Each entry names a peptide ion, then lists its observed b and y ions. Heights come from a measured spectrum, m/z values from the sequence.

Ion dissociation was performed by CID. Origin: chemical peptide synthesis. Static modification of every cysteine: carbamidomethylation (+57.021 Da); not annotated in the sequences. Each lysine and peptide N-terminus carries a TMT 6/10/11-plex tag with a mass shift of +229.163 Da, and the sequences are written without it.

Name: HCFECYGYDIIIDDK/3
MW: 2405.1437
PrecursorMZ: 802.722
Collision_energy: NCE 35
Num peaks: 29
376.276 15 y1+
416.753 1 y5++
473.295 5 y6++
482.204 2 b5++
491.303 12 y2+
530.808 2 y7++
563.736 3 b6++
592.247 11 b7++
606.330 45 y3+
612.340 1 y8++
640.850 1 y9++
673.778 6 b8++
674.328 7 b3+
719.414 62 y4+
722.382 3 y10++
731.292 100 b9++
787.834 93 b10++
832.498 31 y5+
844.376 95 b11++
900.918 46 b12++
940.453 1 y13++
945.582 7 y6+
958.431 27 b13++
963.401 4 b5+
1015.945 17 b14++
1060.609 6 y7+
1126.465 4 b6+
1183.486 2 b7+
1346.550 1 b8+

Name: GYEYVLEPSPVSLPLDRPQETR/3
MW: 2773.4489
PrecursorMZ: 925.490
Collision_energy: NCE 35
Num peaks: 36
276.167 11 y2+
287.192 2 b1+
393.714 36 y6++
450.255 4 b2+
556.296 3 y9++
579.298 13 b3+
612.838 4 y10++
630.321 13 y5+
656.354 2 y11++
705.889 1 y12++
742.361 16 b4+
754.415 6 y13++
786.422 9 y6+
797.931 2 y14++
841.429 24 b5+
846.457 100 y15++
910.979 10 y16++
954.513 19 b6+
967.521 11 y17++
1017.055 4 y18++
1073.075 11 b17++
1083.556 62 b7+
1098.587 16 y19++
1111.585 3 y9+
1163.108 4 y20++
1180.609 1 b8+
1185.631 3 b19++
1244.640 3 y21++
1250.152 14 b20++
1267.641 7 b9+
1300.676 7 b21++
1311.702 15 y11+
1463.762 2 b11+
1550.794 1 b12+
1663.878 2 b13+
1989.042 6 b16+

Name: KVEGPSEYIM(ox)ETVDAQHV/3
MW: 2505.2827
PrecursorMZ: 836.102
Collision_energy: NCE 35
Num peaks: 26
408.273 7 b3++
454.241 7 y4+
569.268 7 y5+
587.428 13 b1+
593.348 27 b7++
661.308 7 y11++
668.336 7 y6+
674.879 27 b8++
686.497 7 b2+
731.421 47 b9++
769.384 13 y7+
804.939 40 b10++
815.539 100 b3+
817.872 20 y14++
869.460 13 b11++
898.427 7 y8+
910.904 13 y16++
919.984 13 b12++
960.438 13 y17++
969.613 7 b5+
1027.032 53 b14++
1045.462 7 y9+
1062.550 27 b15++
1126.580 53 b16++
1185.688 7 b7+
1195.109 7 b17++

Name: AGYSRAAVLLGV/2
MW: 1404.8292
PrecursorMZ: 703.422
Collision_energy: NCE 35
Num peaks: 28
288.192 1 y3+
301.207 5 b1+
358.229 2 b2+
401.276 3 y4+
418.235 2 b6++
453.753 10 b7++
500.344 2 y5+
503.288 22 b8++
521.292 4 b3+
524.811 1 y10++
553.322 1 y11++
559.830 85 b9++
571.381 1 y6+
608.324 3 b4+
616.372 100 b10++
642.419 2 y7+
644.882 62 b11++
764.425 3 b5+
798.520 2 y8+
835.462 1 b6+
885.552 5 y9+
906.500 4 b7+
1005.568 12 b8+
1048.615 3 y10+
1105.636 12 y11+
1118.652 15 b9+
1231.736 4 b10+
1288.757 1 b11+

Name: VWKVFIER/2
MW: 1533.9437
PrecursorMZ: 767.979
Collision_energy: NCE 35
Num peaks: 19
304.162 3 y2+
329.239 25 b1+
417.246 5 y3+
486.326 21 b4++
510.824 2 y6++
515.318 8 b2+
559.860 72 b5++
564.314 17 y4+
603.863 35 y7++
616.402 45 b6++
663.382 21 y5+
680.923 100 b7++
872.576 26 b3+
971.644 20 b4+
1020.640 20 y6+
1118.713 19 b5+
1206.720 63 y7+
1231.797 18 b6+
1360.839 70 b7+

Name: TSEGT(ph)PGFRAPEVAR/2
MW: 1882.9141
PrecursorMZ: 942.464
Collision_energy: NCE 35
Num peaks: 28
331.218 2 b1+
345.224 6 y3+
399.733 3 y7++
418.250 2 b2+
473.267 6 y8++
474.267 1 y4+
547.292 11 b3+
550.304 3 y10++
571.320 9 y5+
604.314 2 b4+
642.357 10 y6+
669.322 5 y12++
770.356 2 b12++
777.359 3 y14++
785.328 5 b5+
798.458 5 y7+
819.890 2 b13++
855.409 6 b14++
882.381 2 b6+
1002.548 2 y9+
1086.471 1 b8+
1099.601 100 y10+
1242.572 6 b9+
1313.609 4 b10+
1337.636 7 y12+
1539.704 3 b12+
1553.711 1 y14+
1709.810 3 b14+

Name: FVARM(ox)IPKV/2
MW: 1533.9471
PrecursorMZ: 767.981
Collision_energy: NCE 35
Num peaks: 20
343.244 1 y4++
377.239 13 b1+
475.344 4 y2+
476.307 12 b2+
482.286 1 b6++
494.812 2 y6++
530.812 3 b7++
547.344 6 b3+
572.397 100 y3+
579.865 5 y8++
685.481 23 y4+
703.445 33 b4+
709.441 52 b8++
832.516 8 y5+
850.481 6 b5+
963.565 46 b6+
988.617 6 y6+
1059.655 11 y7+
1060.617 4 b7+
1158.723 7 y8+

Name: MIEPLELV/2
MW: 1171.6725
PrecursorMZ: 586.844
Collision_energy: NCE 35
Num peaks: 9
231.170 17 y2+
360.213 3 y3+
473.297 3 y4+
474.295 6 b2+
570.350 11 y5+
603.337 14 b3+
813.474 11 b5+
942.517 100 b6+
1055.601 3 b7+

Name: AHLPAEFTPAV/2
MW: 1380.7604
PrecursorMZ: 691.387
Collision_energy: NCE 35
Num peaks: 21
286.176 50 y3+
301.207 6 b1+
360.224 2 b5++
387.224 11 y4+
424.745 13 b6++
438.266 4 b2+
498.279 25 b7++
534.292 2 y5+
541.287 5 y10++
548.803 47 b8++
551.350 27 b3+
597.329 20 b9++
632.848 55 b10++
648.403 9 b4+
663.335 43 y6+
719.440 6 b5+
831.425 12 y8+
848.483 15 b6+
944.509 4 y9+
995.551 22 b7+
1096.599 100 b8+

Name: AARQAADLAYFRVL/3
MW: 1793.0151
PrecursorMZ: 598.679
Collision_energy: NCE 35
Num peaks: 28
264.676 4 b3++
301.207 2 b1+
328.706 2 b4++
364.224 2 b5++
372.244 3 b2+
387.271 1 y3+
399.743 5 b6++
441.266 1 y7++
457.256 100 b7++
498.779 6 y8++
513.798 7 b8++
528.346 9 b3+
534.340 6 y4+
549.317 19 b9++
569.816 3 y10++
630.849 18 b10++
697.403 9 y5+
704.383 7 b11++
711.896 1 y12++
727.441 1 b5+
747.415 2 y13++
768.440 12 y6+
782.433 3 b12++
881.524 36 y7+
913.505 1 b7+
996.551 3 y8+
1067.588 1 y9+
1266.684 1 y11+

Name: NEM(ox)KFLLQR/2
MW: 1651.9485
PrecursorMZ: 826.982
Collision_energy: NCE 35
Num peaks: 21
303.178 30 y2+
344.213 20 b1+
416.262 24 y3+
473.256 100 b2+
489.278 8 b4++
517.340 18 y6++
529.346 21 y4+
590.857 79 y7++
619.354 21 b6++
620.291 14 b3+
655.379 15 y8++
676.414 95 y5+
739.926 70 b8++
977.549 33 b4+
1033.672 20 y6+
1124.617 11 b5+
1180.707 52 y7+
1237.702 17 b6+
1309.750 11 y8+
1350.786 12 b7+
1478.844 95 b8+

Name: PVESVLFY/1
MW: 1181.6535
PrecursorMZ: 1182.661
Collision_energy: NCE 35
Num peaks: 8
426.291 3 b2+
541.302 2 y4+
555.334 10 b3+
628.334 1 y5+
642.366 13 b4+
741.434 28 b5+
854.518 49 b6+
1001.587 100 b7+

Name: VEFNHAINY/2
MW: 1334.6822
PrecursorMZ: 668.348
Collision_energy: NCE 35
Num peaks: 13
296.124 4 y2+
409.208 2 y3+
428.729 48 b5++
458.281 2 b2+
464.248 100 b6++
520.790 57 b7++
577.811 46 b8++
605.350 2 b3+
617.304 2 y5+
719.393 12 b4+
856.451 11 b5+
927.489 15 b6+
1040.573 7 b7+